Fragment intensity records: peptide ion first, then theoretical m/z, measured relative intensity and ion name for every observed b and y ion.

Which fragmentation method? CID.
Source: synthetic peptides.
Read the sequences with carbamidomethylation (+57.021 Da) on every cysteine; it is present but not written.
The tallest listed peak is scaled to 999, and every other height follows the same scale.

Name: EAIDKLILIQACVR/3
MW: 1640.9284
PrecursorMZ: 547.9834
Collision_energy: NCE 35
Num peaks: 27
175.119 78 y1
201.087 26 b2
253.131 52 y4²⁺
274.187 52 y2
317.160 221 y5²⁺
373.703 467 y6²⁺
429.198 13 b4
430.245 337 y7²⁺
434.218 454 y3
448.776 104 b8²⁺
486.787 65 y8²⁺
505.255 973 y4
557.293 26 b5
569.348 117 b10²⁺
604.866 143 b11²⁺
607.376 130 y10²⁺
633.314 999 y5
664.890 143 y11²⁺
670.377 26 b6
684.881 26 b12²⁺
721.432 156 y12²⁺
734.416 78 b13²⁺
746.398 182 y6
783.461 52 b7
859.482 65 y7
896.545 130 b8
1009.629 39 b9

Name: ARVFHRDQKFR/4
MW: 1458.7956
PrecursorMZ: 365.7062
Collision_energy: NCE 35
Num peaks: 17
175.119 20 y1
289.674 160 y4²⁺
294.828 30 b7³⁺
306.174 20 b5²⁺
322.187 80 y2
327.214 50 b3
329.514 20 y7³⁺
337.514 20 b8³⁺
347.188 30 y5²⁺
380.212 20 b9³⁺
384.225 30 b6²⁺
425.238 50 y6²⁺
441.738 999 b7²⁺
463.593 30 y10³⁺
474.282 10 b4
493.768 30 y7²⁺
505.768 10 b8²⁺

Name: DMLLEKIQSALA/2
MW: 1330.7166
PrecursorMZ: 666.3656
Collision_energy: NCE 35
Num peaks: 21
203.139 40 y2
247.075 30 b2
360.159 80 b3
361.208 100 y4
430.248 30 y8²⁺
473.243 60 b4
489.267 50 y5
529.781 20 b9²⁺
543.332 60 y10²⁺
565.300 400 b10²⁺
602.351 100 y6
608.852 60 y11²⁺
621.842 999 b11²⁺
730.446 100 y7
843.464 80 b7
859.488 130 y8
971.523 250 b8
972.572 200 y9
1058.555 30 b9
1085.656 20 y10
1129.592 220 b10

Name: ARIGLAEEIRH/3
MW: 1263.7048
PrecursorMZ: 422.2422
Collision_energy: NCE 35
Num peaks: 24
156.077 140 y1
171.118 20 b3²⁺
213.135 70 y3²⁺
228.146 20 b2
256.171 20 b5²⁺
277.656 180 y4²⁺
291.690 50 b6²⁺
312.178 130 y2
341.230 10 b3
342.177 120 y5²⁺
356.211 40 b7²⁺
377.696 170 y6²⁺
398.251 60 b4
425.262 30 y3
462.749 10 y8²⁺
511.335 330 b5
519.291 30 y9²⁺
554.305 330 y4
555.325 999 b10²⁺
582.372 290 b6
683.347 140 y5
711.415 120 b7
754.384 20 y6
840.457 60 b8

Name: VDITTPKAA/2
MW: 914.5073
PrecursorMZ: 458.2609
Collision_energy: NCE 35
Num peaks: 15
161.092 20 y2
215.103 310 b2
289.187 30 y3
328.187 280 b3
351.213 230 y7²⁺
386.240 569 y4
413.737 150 b8²⁺
429.234 210 b4
487.287 539 y5
530.282 160 b5
588.335 999 y6
701.419 719 y7
755.430 50 b7
816.446 90 y8
826.467 60 b8

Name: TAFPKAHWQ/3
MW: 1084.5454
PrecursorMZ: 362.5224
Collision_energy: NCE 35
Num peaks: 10
147.076 20 y1
173.092 70 b2
320.160 20 b3
333.156 30 y2
335.177 20 y5²⁺
377.206 10 b7²⁺
383.703 110 y6²⁺
457.238 999 y7²⁺
470.215 20 y3
492.756 250 y8²⁺

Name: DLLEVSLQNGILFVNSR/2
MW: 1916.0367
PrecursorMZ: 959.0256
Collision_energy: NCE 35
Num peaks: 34
342.202 50 b3
376.194 313 y3
453.264 20 y8²⁺
471.245 121 b4
475.262 414 y4
510.285 20 y9²⁺
570.313 111 b5
574.315 10 y10²⁺
622.331 959 y5
630.857 10 y11²⁺
657.345 91 b6
723.907 30 y13²⁺
735.415 848 y6
770.429 111 b7
788.428 61 y14²⁺
844.970 40 y15²⁺
848.499 111 y7
898.488 182 b8
901.512 50 y16²⁺
905.520 252 y8
1012.531 121 b9
1019.563 353 y9
1069.552 91 b10
1147.622 414 y10
1182.636 999 b11
1260.706 212 y11
1295.721 616 b12
1347.738 383 y12
1442.789 313 b13
1446.806 172 y13
1541.857 434 b14
1575.849 20 y14
1655.900 61 b15
1742.932 40 b16

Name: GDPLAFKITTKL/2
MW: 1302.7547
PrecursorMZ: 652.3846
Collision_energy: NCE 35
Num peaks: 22
361.245 10 y3
383.193 20 b4
425.773 10 y7²⁺
454.230 60 b5
461.292 10 y8²⁺
462.292 30 y4
472.266 10 b9²⁺
517.834 20 y9²⁺
522.790 20 b10²⁺
566.360 999 y10²⁺
575.376 40 y5
586.837 200 b11²⁺
601.298 60 b6
623.874 360 y11²⁺
703.471 40 y6
842.477 40 b8
850.540 60 y7
921.577 80 y8
943.525 30 b9
1034.661 10 y9
1044.572 40 b10
1172.667 10 b11

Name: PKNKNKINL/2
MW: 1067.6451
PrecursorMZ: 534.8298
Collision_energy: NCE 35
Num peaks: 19
226.155 250 b2
246.145 154 y2
340.198 173 b3
355.719 38 b6²⁺
359.229 58 y3
412.261 269 b7²⁺
422.256 77 y7²⁺
468.293 403 b4
469.283 999 b8²⁺
486.303 269 y8²⁺
487.324 154 y4
582.336 38 b5
601.367 230 y5
710.431 173 b6
729.462 192 y6
823.515 365 b7
843.505 615 y7
937.558 19 b8
971.600 38 y8

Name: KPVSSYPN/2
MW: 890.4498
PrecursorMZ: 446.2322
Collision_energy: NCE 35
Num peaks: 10
226.155 40 b2
230.114 649 y2
325.223 100 b3
380.205 110 b7²⁺
393.177 60 y3
412.255 20 b4
499.287 50 b5
567.241 70 y5
662.351 999 b6
666.309 20 y6

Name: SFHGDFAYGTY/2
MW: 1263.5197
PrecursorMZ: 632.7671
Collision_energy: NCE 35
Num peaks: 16
182.081 140 y1
283.129 175 y2
340.150 263 y3
372.167 35 b3
463.196 18 b8²⁺
491.706 53 b9²⁺
503.214 473 y4
542.230 999 b10²⁺
544.215 88 b5
574.251 123 y5
691.283 175 b6
721.319 35 y6
762.321 771 b7
925.384 999 b8
982.405 315 b9
1083.453 719 b10